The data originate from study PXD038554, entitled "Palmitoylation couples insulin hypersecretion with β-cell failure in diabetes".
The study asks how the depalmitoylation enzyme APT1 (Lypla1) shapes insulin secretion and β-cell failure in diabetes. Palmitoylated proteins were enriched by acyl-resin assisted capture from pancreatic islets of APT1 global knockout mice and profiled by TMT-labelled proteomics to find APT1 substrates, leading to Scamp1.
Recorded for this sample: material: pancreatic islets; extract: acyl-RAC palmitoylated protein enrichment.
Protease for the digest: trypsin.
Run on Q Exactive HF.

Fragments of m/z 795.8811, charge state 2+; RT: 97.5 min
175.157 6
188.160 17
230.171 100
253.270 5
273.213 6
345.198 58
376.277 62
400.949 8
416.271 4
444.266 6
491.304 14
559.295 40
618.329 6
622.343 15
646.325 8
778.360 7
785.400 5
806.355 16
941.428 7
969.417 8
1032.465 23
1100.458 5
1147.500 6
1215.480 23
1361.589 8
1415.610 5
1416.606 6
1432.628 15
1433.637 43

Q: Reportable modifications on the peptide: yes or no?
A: Yes. Modification(s): a TMT 6/10/11-plex tag on the N-terminus, carbamidomethylation on C5 and a TMT 6/10/11-plex tag on K9.

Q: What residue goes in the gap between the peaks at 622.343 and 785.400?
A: The gap equals 163.057 and corresponds to tyrosine (Y), which has a residue mass of 163.063.

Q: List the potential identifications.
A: (+229.16)-DVDSC(+57.02)YMDK(+229.16) (confidence 99%)

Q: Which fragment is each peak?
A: 230.171 intact tag, 345.198 b1, 376.277 y1, 416.271 a2, 444.266 b2, 491.304 y2, 559.295 b3, 618.329 a4, 622.343 y3, 646.325 b4, 778.360 a5, 785.400 y4, 806.355 b5, 941.428 a6, 969.417 b6, 1032.465 y6, 1100.458 b7, 1147.500 y7, 1215.480 b8

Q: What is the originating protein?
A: Keratin, type II cytoskeletal 2 epidermal (Krt2, Q3TTY5), residues 309 to 317.

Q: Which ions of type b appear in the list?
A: b1, b2, b3, b4, b5, b6, b7 and b8.

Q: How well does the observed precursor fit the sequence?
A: Calculated m/z: 795.8808; error: +0.3 ppm.

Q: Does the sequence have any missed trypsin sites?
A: None.